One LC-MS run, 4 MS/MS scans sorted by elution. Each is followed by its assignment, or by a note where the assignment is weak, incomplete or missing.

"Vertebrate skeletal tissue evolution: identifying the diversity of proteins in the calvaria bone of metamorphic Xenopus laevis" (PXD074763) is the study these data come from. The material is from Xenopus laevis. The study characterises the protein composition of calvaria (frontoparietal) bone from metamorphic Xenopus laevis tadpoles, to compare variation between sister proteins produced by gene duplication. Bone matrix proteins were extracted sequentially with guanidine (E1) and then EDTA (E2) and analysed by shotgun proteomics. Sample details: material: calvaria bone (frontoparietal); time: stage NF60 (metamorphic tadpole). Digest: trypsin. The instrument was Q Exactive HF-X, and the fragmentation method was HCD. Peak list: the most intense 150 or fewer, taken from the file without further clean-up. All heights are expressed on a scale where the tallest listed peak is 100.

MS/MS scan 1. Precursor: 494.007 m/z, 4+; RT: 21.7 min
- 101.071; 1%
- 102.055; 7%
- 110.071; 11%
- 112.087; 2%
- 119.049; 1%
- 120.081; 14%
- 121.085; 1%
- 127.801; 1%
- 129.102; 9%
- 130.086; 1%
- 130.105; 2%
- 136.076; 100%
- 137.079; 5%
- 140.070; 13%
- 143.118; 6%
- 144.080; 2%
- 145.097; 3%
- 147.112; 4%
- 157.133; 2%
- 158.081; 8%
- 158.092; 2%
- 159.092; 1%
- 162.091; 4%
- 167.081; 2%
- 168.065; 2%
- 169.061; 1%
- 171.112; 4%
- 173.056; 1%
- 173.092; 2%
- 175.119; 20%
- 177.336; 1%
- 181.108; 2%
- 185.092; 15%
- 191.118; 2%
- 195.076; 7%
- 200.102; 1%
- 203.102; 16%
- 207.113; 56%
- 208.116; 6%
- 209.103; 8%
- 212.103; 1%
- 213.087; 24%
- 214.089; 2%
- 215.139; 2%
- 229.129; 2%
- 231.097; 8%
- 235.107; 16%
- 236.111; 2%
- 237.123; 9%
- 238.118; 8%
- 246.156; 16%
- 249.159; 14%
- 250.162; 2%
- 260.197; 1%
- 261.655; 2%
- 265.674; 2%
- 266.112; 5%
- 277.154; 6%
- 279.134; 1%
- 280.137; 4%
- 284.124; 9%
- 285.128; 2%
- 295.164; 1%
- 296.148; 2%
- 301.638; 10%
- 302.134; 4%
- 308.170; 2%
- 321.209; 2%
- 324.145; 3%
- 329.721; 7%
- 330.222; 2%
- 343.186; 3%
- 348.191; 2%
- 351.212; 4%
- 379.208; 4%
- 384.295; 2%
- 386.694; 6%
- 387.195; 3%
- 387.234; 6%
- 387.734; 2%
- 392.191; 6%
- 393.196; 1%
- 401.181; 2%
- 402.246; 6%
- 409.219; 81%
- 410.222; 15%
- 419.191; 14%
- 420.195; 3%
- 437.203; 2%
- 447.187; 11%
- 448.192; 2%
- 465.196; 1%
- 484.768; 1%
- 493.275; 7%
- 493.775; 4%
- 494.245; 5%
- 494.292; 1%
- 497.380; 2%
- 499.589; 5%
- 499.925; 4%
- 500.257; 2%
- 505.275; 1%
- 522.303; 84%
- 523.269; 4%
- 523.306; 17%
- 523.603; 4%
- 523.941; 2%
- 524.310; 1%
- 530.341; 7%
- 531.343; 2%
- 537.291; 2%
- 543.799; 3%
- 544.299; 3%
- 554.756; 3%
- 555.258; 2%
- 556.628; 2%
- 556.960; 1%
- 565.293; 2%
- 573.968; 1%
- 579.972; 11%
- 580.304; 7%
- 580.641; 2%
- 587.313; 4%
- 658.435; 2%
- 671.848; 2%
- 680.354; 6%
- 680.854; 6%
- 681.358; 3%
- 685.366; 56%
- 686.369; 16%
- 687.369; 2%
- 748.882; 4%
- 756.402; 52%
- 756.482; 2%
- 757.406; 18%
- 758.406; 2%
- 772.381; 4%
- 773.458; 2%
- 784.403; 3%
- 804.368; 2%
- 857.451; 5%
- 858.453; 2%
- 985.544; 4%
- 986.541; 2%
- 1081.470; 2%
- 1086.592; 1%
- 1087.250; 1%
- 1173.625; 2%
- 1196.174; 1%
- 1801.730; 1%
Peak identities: immonium Q at 101.071; immonium H at 110.071; immonium R-NH3 at 112.087; immonium F at 120.081; immonium F iso1 at 121.085; y1-NH3+ at 158.092; immonium W at 159.092; y1+ at 175.119; a2+ at 207.113; a2+ iso1 at 208.116; b2+ at 235.107; b2+ iso1 at 236.111; y4++ at 265.674; internal VAH at 308.170; y5-NH3++ at 321.209; y5++ at 329.721; y5++ iso1 at 330.222; internal AVAH at 379.208; y6++ at 387.234; y6++ iso1 at 387.734; y3+ at 402.246; y8-NH3++ at 484.768; y12+++ at 499.589; y12+++ iso1 at 499.925; y12+++ iso2 at 500.257; y13+++ at 523.269; y13+++ iso1 at 523.603; y13+++ iso2 at 523.941; y4+ at 530.341; y4+ iso1 at 531.343; y9++ at 543.799; y9++ iso1 at 544.299; y15+++ at 579.972; y15+++ iso1 at 580.304; y15+++ iso2 at 580.641; y10++ at 587.313; y5+ at 658.435; y11-NH3++ at 671.848; y11++ at 680.354; y11++ iso1 at 680.854; y11++ iso2 at 681.358; y12++ at 748.882; y6+ at 773.458; y13++ at 784.403; y8+ at 985.544; y8+ iso1 at 986.541; y9+ at 1086.592; y10+ at 1173.625
Peptide candidates:
#1 SFAVAHWSTPDDKKVQR at M+1, 99%
Mods: none
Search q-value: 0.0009
Species: Xenopus laevis
Stretches of unproven order: S1-F2, A3-V4, P10-D11, V15-Q16

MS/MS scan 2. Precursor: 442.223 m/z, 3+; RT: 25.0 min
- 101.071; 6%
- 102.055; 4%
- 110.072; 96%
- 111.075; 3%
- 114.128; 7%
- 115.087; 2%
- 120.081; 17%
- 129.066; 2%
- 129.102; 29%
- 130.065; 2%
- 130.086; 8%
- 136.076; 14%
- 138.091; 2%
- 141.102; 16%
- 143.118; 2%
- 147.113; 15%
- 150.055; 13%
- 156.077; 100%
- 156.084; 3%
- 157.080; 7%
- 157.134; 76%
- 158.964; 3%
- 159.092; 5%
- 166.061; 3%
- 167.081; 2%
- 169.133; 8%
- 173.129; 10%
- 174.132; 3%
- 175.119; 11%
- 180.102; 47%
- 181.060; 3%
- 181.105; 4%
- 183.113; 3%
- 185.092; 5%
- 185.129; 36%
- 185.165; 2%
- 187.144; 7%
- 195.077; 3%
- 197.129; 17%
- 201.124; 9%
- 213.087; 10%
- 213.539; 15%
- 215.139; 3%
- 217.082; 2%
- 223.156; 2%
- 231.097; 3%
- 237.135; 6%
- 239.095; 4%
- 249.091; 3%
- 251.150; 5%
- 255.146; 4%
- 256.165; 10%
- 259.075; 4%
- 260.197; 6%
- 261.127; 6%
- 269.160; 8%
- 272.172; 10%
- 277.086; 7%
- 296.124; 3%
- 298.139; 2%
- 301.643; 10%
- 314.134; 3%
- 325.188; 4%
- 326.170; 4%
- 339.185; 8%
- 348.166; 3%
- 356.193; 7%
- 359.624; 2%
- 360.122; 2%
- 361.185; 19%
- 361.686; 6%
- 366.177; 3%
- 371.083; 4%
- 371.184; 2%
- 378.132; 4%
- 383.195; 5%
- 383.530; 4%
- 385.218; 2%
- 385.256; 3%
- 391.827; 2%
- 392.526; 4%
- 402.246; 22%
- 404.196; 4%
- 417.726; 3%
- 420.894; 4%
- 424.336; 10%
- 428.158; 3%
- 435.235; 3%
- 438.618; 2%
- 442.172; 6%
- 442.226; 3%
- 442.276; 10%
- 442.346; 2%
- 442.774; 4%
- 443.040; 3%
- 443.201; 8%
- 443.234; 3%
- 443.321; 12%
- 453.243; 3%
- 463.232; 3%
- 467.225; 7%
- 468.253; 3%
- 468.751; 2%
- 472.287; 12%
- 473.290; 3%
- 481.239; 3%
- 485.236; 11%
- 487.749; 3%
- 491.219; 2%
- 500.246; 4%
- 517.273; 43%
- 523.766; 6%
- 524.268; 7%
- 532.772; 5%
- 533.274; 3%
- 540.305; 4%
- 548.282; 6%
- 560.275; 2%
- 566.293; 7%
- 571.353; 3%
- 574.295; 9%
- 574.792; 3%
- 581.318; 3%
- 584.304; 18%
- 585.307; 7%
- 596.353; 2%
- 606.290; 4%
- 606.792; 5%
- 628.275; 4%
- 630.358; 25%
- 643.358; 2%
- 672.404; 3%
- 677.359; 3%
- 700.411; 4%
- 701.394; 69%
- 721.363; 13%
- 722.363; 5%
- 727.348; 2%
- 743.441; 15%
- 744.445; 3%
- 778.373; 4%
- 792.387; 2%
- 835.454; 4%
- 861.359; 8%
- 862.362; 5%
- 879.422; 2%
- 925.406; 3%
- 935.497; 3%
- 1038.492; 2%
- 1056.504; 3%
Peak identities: immonium E at 102.055; immonium H at 110.072; immonium H iso1 at 111.075; y1+ at 156.077; y1+ iso1 at 157.080; b2-CH4SO+ at 197.129; y2-H2O+ at 251.150; b2+ at 261.127; y2+ at 269.160; b3-CH4SO+ at 326.170; internal HVE-H2O at 348.166; y3+ at 356.193; internal M[+15.9949]ET-H2O at 360.122; y6++ at 361.185; y6++ iso1 at 361.686; internal HVE at 366.177; b6++ at 371.184; internal M[+15.9949]ET at 378.132; y7++ at 417.726; prec-CH4SO+++ at 420.894; prec+++ at 442.226; y4-H2O+ at 467.225; y8++ at 468.253; y8++ iso1 at 468.751; internal ETLH at 481.239; y4+ at 485.236; b4+ at 491.219; y9-H2O++ at 523.766; y9-H2O++ iso1 at 524.268; y9++ at 532.772; y9++ iso1 at 533.274; b5-CH4SO+ at 540.305; y5-H2O+ at 566.293; y10-CH4SO++ at 574.295; y10-CH4SO++ iso1 at 574.792; y5+ at 584.304; y5+ iso1 at 585.307; y10++ at 606.290; y10++ iso1 at 606.792; b6-CH4SO+ at 677.359; y6+ at 721.363; y6+ iso1 at 722.363; y8+ at 935.497; b9-H2O+ at 1038.492; b9+ at 1056.504
Peptide candidates:
#1 LM[+15.9949]ETLHVESLH, 99%
Mods: oxidation on M2
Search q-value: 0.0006
Species: Xenopus laevis
Stretches of unproven order: none

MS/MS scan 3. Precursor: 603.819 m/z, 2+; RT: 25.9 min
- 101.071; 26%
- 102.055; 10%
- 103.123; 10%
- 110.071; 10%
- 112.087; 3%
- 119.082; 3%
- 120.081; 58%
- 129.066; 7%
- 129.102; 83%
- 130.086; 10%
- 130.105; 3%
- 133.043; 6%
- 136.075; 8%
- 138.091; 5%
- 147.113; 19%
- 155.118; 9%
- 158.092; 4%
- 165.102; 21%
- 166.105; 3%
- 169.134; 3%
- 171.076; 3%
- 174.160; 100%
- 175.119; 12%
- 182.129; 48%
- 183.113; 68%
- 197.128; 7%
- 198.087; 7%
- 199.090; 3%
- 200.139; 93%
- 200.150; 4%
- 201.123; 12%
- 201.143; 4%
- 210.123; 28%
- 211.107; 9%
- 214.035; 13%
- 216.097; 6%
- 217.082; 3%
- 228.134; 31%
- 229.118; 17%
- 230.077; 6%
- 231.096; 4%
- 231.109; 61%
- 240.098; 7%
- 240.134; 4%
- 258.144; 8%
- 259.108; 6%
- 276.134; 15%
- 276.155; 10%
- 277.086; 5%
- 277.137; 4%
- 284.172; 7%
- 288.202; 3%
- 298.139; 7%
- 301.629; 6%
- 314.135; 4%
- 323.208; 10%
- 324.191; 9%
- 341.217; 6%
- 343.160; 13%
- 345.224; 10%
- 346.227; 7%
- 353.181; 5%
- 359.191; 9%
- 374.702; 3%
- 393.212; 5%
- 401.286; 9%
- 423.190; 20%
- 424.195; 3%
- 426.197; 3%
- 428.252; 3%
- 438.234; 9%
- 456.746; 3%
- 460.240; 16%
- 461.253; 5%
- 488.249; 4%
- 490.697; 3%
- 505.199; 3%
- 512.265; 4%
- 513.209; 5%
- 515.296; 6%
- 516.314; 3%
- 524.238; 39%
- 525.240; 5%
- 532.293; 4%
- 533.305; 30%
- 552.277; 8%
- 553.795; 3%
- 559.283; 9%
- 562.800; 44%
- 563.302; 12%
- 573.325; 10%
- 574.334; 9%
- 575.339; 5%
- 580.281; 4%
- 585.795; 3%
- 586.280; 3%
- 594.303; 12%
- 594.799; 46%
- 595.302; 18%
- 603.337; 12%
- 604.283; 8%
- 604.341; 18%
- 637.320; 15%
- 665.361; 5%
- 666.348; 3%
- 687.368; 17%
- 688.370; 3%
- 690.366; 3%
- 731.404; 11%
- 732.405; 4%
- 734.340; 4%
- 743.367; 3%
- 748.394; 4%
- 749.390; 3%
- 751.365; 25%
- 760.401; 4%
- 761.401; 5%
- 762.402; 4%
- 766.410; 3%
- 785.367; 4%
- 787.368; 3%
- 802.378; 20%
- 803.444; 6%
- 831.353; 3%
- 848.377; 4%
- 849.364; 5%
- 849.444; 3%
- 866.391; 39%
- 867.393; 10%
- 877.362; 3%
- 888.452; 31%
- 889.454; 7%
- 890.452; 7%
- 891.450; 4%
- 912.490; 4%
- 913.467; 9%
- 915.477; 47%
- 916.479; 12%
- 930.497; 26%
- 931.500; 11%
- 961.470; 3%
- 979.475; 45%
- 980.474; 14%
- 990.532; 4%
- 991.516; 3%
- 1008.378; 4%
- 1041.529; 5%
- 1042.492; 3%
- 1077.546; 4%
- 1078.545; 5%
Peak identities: immonium Q at 101.071; immonium R-NH3 at 112.087; immonium F at 120.081; y1-NH3+ at 158.092; y1+ at 175.119; b2-NH3+ at 259.108; b2+ at 276.134; b2+ iso1 at 277.137; y2+ at 288.202; y7-NH3++ at 393.212; y3+ at 401.286; y8-H2O++ at 456.746; y4+ at 516.314; prec-NH3++ at 594.799; prec-NH3++ iso1 at 595.302; y6+ at 731.404; y6+ iso1 at 732.405; y8-H2O+ at 912.490; y8-NH3+ at 913.467; y8+ at 930.497; y8+ iso1 at 931.500; y9-NH3+ at 1041.529
Peptide candidates:
#1 FQQASQDLLR at M+1, 40%

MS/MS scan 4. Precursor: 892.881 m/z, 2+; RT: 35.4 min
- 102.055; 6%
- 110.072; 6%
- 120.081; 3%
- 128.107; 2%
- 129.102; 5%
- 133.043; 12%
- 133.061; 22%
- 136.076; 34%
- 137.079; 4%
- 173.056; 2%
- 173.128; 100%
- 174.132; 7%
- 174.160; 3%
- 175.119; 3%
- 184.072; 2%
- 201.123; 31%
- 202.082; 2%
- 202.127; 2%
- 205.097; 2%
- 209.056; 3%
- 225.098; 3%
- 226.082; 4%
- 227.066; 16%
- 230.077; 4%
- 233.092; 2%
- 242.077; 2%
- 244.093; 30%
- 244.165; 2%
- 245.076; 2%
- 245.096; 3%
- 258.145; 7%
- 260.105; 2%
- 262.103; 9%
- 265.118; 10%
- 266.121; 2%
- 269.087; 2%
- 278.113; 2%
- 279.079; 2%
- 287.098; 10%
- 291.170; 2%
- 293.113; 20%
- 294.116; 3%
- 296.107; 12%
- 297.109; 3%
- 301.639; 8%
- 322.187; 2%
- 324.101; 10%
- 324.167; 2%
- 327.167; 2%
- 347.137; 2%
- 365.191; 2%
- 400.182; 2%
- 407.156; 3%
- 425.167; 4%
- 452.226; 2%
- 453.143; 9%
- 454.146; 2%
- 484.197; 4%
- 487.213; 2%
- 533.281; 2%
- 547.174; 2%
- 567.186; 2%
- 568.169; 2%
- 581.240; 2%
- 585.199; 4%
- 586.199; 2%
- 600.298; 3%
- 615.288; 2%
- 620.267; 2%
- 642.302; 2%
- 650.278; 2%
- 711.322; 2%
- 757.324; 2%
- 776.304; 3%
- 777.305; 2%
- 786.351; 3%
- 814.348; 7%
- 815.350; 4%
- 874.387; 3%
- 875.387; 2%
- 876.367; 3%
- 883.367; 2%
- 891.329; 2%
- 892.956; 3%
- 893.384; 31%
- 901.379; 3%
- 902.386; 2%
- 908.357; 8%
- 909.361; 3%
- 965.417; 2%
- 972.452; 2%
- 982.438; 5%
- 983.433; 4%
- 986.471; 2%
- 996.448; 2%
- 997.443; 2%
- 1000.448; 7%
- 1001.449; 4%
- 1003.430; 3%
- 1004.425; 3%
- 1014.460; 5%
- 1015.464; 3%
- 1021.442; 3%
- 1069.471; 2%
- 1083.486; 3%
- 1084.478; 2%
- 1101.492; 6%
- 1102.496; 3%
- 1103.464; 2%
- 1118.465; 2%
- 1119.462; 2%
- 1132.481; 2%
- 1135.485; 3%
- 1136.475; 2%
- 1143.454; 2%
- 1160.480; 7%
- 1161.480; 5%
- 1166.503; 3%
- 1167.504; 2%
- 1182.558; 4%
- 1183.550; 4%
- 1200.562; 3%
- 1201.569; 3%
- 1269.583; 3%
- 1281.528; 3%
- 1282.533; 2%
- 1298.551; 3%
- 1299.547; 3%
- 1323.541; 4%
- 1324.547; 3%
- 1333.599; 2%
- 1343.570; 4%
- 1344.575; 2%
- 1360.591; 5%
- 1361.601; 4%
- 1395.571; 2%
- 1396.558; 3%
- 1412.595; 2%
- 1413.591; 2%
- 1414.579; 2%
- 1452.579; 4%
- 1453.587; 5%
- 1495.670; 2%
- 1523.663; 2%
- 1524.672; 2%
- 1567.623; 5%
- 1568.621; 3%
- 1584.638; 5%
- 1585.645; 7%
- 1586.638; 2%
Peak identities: immonium E at 102.055; immonium H at 110.072; immonium C(cam) at 133.043; y1+ at 133.061; immonium Y at 136.076; immonium Y iso1 at 137.079; a2+ at 173.128; a2+ iso1 at 174.132; b2+ at 201.123; internal NN[+0.9840]-CO at 202.082; b2+ iso1 at 202.127; internal HS at 225.098; internal NN[+0.9840] at 230.077; y2-H2O+ at 244.093; y2-NH3+ at 245.076; y2-H2O+ iso1 at 245.096; b3+ at 258.145; internal VC[+57.0215] at 260.105; y2+ at 262.103; internal YE-CO at 265.118; internal YE-CO iso1 at 266.121; internal YN at 278.113; internal GNN[+0.9840] at 287.098; internal YE at 293.113; internal YE iso1 at 294.116; internal C[+57.0215]Y-CO at 296.107; internal C[+57.0215]Y-CO iso1 at 297.109; internal C[+57.0215]Y at 324.101; internal HSV at 324.167; internal SVC[+57.0215] at 347.137; internal NLH at 365.191; internal LGNN[+0.9840] at 400.182; y3-H2O+ at 407.156; y3+ at 425.167; internal NLHS at 452.226; internal C[+57.0215]YE at 453.143; internal C[+57.0215]YE iso1 at 454.146; internal HSVC[+57.0215] at 484.197; b5+ at 487.213; y4-H2O+ at 567.186; y4-NH3+ at 568.169; y4+ at 585.199; y4+ iso1 at 586.199; b6+ at 650.278; y7+ at 908.357; y7+ iso1 at 909.361; a9+ at 986.471; b9-H2O+ at 996.448; b9-NH3+ at 997.443; y8-H2O+ at 1003.430; b9+ at 1014.460; b9+ iso1 at 1015.464; y8+ at 1021.442; b10-H2O+ at 1083.486; b10+ at 1101.492; b10+ iso1 at 1102.496; y9-NH3+ at 1118.465; y9-NH3+ iso1 at 1119.462; y9+ at 1135.485; b11-H2O+ at 1182.558; b11+ at 1200.562; b11+ iso1 at 1201.569; y10-NH3+ at 1281.528; y10-NH3+ iso1 at 1282.533; y10+ at 1298.551; y10+ iso1 at 1299.547; b12-NH3+ at 1343.570; b12-NH3+ iso1 at 1344.575; b12+ at 1360.591; b12+ iso1 at 1361.601; y11-H2O+ at 1395.571; y11-NH3+ at 1396.558; a13+ at 1495.670; b13+ at 1523.663; b13+ iso1 at 1524.672; y13-NH3+ at 1567.623; y13-NH3+ iso1 at 1568.621; y13+ at 1584.638; y13+ iso1 at 1585.645; y13+ iso2 at 1586.638
Peptide candidates:
#1 SLGNN[+0.9840]YNLHSVC[+57.0215]YEN, 75%
#2 SLGN[+0.9840]NYNLHSVC[+57.0215]YEN, 20%
Species: Xenopus laevis